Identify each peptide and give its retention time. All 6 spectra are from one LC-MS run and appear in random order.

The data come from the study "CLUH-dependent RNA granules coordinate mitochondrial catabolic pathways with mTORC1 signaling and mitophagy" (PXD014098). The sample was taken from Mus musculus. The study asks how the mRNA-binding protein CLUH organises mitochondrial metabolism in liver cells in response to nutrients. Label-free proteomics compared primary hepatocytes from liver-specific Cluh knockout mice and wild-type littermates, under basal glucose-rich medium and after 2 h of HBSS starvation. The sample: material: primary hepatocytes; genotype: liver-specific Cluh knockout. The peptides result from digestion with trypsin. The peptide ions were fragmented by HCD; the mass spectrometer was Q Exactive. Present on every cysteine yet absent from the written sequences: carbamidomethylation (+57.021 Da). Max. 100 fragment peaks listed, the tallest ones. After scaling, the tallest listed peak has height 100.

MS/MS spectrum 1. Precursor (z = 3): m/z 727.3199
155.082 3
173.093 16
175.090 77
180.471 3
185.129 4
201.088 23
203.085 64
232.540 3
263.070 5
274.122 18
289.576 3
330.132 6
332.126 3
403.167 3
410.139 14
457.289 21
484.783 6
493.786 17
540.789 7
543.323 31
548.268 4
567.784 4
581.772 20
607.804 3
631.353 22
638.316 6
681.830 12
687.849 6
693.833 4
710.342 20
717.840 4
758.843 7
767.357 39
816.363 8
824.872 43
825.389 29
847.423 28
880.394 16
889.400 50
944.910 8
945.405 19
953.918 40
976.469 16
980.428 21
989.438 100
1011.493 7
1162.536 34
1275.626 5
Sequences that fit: {"AMAEEDNGSIGEETDSSPGRK": 0.99}
Assigned peaks: 457.289 [y4] | 631.353 [y6] | 847.423 [y8] | 976.469 [y9] | 1162.536 [y11] | 581.772 [y11²⁺] | 1275.626 [y12] | 638.316 [y12²⁺] | 681.830 [y13²⁺] | 710.342 [y14²⁺] | 767.357 [y15²⁺] | 824.872 [y16²⁺] | 889.400 [y17²⁺] | 953.918 [y18²⁺] | 989.438 [y19²⁺] | 203.085 [b2] | 274.122 [b3] | 403.167 [b4] | 758.843 [y15-NH3²⁺] | 816.363 [y16-NH3²⁺] | 880.394 [y17-H2O²⁺] | 944.910 [y18-H2O²⁺] | 945.405 [y18-NH3²⁺] | 980.428 [y19-H2O²⁺] | 175.090 [a2] | 155.082 [internal-PG] | 173.093 [internal-AE-CO] | 201.088 [internal-AE] | 330.132 [internal-AEE] | 332.126 [internal-MAE]
Eluted at 44.6 min

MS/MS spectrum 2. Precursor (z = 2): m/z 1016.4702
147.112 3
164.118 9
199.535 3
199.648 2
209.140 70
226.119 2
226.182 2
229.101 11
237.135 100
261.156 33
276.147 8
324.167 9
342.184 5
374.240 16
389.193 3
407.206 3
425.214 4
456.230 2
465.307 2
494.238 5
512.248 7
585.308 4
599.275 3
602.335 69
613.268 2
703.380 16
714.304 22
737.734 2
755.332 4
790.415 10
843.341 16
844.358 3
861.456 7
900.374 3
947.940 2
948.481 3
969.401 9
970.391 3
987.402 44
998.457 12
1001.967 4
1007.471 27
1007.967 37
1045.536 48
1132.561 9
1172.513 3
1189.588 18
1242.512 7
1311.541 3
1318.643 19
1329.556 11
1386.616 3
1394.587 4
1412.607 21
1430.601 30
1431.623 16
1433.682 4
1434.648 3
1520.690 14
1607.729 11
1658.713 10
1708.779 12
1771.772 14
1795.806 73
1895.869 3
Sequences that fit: {"HVSTSSDEGSPSASTPMINK": 0.99}
Assigned peaks: 147.112 [y1] | 261.156 [y2] | 374.240 [y3] | 602.335 [y5] | 703.380 [y6] | 790.415 [y7] | 861.456 [y8] | 948.481 [y9] | 1045.536 [y10] | 1132.561 [y11] | 1189.588 [y12] | 1318.643 [y13] | 1520.690 [y15] | 1607.729 [y16] | 1708.779 [y17] | 1795.806 [y18] | 947.940 [y19²⁺] | 237.135 [b2] | 324.167 [b3] | 425.214 [b4] | 512.248 [b5] | 599.275 [b6] | 714.304 [b7] | 843.341 [b8] | 900.374 [b9] | 987.402 [b10] | 1242.512 [b13] | 1329.556 [b14] | 1430.601 [b15] | 1658.713 [b17] | 1771.772 [b18] | 585.308 [y5-NH3] | 407.206 [b4-H2O] | 494.238 [b5-H2O] | 969.401 [b10-H2O] | 1311.541 [b14-H2O] | 1412.607 [b15-H2O] | 755.332 [b16-H2O²⁺] | 209.140 [a2] | 1007.471 [precursor-H2O²⁺] | 1007.967 [precursor-NH3²⁺] | 229.101 [internal-PM] | 342.184 [internal-PMI] | 456.230 [internal-PMIN]
Eluted at 53.1 min

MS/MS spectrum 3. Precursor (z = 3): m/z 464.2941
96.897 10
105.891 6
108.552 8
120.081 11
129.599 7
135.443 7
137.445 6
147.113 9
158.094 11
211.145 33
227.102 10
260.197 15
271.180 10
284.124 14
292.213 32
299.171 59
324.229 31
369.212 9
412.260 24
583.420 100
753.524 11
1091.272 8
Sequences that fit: {"NALLPEGIPLLLK": 0.99}
Assigned peaks: 147.113 [y1] | 260.197 [y2] | 583.420 [y5] | 292.213 [y5²⁺] | 753.524 [y7] | 299.171 [b3] | 412.260 [b4] | 158.094 [a2] | 271.180 [a3] | 211.145 [internal-LP] | 227.102 [internal-PE] | 284.124 [internal-PEG] | 324.229 [internal-LLP]
Eluted at 208.2 min

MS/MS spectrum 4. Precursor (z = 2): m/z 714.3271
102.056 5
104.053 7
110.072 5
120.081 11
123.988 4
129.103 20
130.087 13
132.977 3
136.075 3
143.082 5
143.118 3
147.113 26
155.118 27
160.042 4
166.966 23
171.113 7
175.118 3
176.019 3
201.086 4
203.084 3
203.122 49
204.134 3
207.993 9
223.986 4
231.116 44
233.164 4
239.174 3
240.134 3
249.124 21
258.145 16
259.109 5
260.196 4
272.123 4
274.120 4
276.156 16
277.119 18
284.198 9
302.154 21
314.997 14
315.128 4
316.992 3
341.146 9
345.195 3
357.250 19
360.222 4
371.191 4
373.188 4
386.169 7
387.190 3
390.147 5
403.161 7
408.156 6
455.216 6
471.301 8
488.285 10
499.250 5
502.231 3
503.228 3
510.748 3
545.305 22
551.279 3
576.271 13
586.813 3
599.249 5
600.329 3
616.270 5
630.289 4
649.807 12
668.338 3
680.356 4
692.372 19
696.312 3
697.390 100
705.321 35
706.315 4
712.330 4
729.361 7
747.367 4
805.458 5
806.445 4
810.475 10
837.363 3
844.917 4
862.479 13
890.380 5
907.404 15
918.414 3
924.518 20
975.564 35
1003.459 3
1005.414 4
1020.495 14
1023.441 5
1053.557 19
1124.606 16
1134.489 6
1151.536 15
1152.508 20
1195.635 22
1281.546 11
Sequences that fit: {"EFMLCRWEEK": 0.99}
Assigned peaks: 147.113 [y1] | 276.156 [y2] | 747.367 [y5] | 907.404 [y6] | 1020.495 [y7] | 510.748 [y7²⁺] | 1151.536 [y8] | 576.271 [y8²⁺] | 649.807 [y9²⁺] | 277.119 [b2] | 408.156 [b3] | 837.363 [b6] | 1023.441 [b7] | 1152.508 [b8] | 1281.546 [b9] | 129.103 [y1-H2O] | 130.087 [y1-NH3] | 258.145 [y2-H2O] | 387.190 [y3-H2O] | 729.361 [y5-H2O] | 890.380 [y6-NH3] | 1003.459 [y7-NH3] | 502.231 [y7-NH3²⁺] | 259.109 [b2-H2O] | 390.147 [b3-H2O] | 503.228 [b4-H2O] | 1134.489 [b8-H2O] | 102.056 [a1] | 249.124 [a2] | 705.321 [precursor-H2O²⁺] | 104.053 [immonium M] | 120.081 [immonium F]
Probable co-eluting peptide: VMAAENIPENPLK [z=2] - 231.116 [b2] | 260.196 [y2] | 302.154 [b3] | 357.250 [y3] | 373.188 [b4] | 697.390 [y6] | 810.475 [y7] | 924.518 [y8] | 1053.557 [y9] | 1195.635 [y11]
Eluted at 109.6 min

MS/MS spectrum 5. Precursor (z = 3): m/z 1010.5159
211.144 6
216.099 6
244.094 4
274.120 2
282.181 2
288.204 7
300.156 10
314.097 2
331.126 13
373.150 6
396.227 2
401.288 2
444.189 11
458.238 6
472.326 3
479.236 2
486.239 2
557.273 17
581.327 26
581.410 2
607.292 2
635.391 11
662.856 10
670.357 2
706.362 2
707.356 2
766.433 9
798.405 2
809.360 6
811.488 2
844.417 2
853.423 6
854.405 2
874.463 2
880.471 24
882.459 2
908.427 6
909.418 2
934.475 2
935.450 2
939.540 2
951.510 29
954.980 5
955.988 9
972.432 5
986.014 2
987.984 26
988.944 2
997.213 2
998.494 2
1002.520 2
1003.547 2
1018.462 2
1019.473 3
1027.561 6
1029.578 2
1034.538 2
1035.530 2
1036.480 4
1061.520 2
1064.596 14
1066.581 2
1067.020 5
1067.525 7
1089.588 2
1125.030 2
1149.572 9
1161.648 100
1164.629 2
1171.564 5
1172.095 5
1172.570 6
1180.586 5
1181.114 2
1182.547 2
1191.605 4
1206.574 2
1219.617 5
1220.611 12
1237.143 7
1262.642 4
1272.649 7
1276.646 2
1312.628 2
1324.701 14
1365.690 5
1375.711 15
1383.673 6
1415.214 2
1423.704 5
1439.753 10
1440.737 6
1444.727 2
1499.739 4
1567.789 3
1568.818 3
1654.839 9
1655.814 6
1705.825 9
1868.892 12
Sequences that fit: {"IADWAIQVHGGAGVSQDYPLANMYAIIR": 0.99}
Assigned peaks: 288.204 [y2] | 401.288 [y3] | 472.326 [y4] | 635.391 [y5] | 766.433 [y6] | 880.471 [y7] | 951.510 [y8] | 1064.596 [y9] | 1161.648 [y10] | 581.327 [y10²⁺] | 1324.701 [y11] | 662.856 [y11²⁺] | 1439.753 [y12] | 1567.789 [y13] | 1654.839 [y14] | 998.494 [y19²⁺] | 1067.020 [y20²⁺] | 1180.586 [y22²⁺] | 1237.143 [y23²⁺] | 1272.649 [y24²⁺] | 1365.690 [y25²⁺] | 300.156 [b3] | 486.239 [b4] | 557.273 [b5] | 670.357 [b6] | 798.405 [b7] | 1034.538 [b9] | 1219.617 [b12] | 1276.646 [b13] | 1375.711 [b14] | 1705.825 [b17] | 853.423 [b17²⁺] | 1868.892 [b18] | 934.475 [y8-NH3] | 1172.095 [y22-NH3²⁺] | 1444.727 [b15-H2O] | 844.417 [b17-H2O²⁺] | 458.238 [a4] | 211.144 [internal-PL] | 216.099 [internal-SQ] | 244.094 [internal-QD] | 282.181 [internal-PLA] | 331.126 [internal-SQD] | 373.150 [internal-ADW] | 396.227 [internal-PLAN] | 444.189 [internal-ADWA] | 479.236 [internal-MYAI] | 1067.525 [y20²⁺ M+1]
Eluted at 206.9 min

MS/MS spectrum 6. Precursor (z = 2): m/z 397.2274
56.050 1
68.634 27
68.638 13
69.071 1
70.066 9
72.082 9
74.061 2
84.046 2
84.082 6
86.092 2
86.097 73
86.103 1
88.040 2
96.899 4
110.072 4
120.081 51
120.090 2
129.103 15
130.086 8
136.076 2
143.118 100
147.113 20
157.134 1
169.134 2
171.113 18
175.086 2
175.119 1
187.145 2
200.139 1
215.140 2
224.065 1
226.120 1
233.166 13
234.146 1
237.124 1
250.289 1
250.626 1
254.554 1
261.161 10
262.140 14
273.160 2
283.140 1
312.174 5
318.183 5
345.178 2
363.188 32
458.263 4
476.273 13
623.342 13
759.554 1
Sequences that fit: {"GLFLTDK": 0.99}
Assigned peaks: 147.113 [y1] | 262.140 [y2] | 363.188 [y3] | 476.273 [y4] | 623.342 [y5] | 312.174 [y5²⁺] | 171.113 [b2] | 318.183 [b3] | 129.103 [y1-H2O] | 130.086 [y1-NH3] | 345.178 [y3-H2O] | 458.263 [y4-H2O] | 143.118 [a2] | 187.145 [internal-LT-CO] | 215.140 [internal-LT] | 233.166 [internal-LF-CO] | 261.161 [internal-LF] | 74.061 [immonium T] | 84.082 [immonium K-NH3] | 86.097 [immonium L/I] | 88.040 [immonium D] | 120.081 [immonium F]
Eluted at 91.3 min